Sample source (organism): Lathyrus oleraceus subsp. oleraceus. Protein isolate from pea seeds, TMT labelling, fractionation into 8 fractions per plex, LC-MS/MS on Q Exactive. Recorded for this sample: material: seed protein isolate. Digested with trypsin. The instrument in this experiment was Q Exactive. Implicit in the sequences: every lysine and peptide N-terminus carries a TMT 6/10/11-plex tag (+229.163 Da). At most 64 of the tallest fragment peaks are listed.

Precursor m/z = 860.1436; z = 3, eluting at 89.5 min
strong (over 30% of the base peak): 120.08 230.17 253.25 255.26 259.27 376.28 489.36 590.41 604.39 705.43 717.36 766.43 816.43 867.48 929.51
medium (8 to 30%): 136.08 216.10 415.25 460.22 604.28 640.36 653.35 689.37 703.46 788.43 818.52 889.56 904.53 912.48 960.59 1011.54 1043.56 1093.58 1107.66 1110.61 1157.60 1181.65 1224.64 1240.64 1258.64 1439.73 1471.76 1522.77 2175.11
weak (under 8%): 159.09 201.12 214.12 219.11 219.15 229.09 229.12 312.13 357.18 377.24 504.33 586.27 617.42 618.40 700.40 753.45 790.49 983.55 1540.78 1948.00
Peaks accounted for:
376.28	y1 +K
489.36	y2 +L
590.41	y3 +T
705.43	y4 +D
818.52	y5 +L
889.56	y6 +A
960.59	y7 +A
1107.66	y8 +F
460.22	b2 +DD
604.28	b4 +GS
717.36	b5 +L
816.43	b6 +V
929.51	b7 +I
1043.56	b8 +N
1157.60	b9 +N
1258.64	b10 +T
1471.76	b12 +NV
586.27	b4-H2O
1240.64	b10-H2O
689.37	a5
788.43	a6
201.12	int. SL
214.12	int. NV
216.10	int. NT
219.11	int. FA
229.09	int. NN
229.12	int. LD
120.08	imm. F
230.17	intact tag
Top candidate: DDGSLVINNTNVFAALDTLK (very high, 99%)
Modified residues: only the fixed ones
Formula: C108[13C]8H190N26[15N]2O37
Organism: Pisum sativum
Order not fixed by the main ion series: D1-D2, G3-S4, N11-V12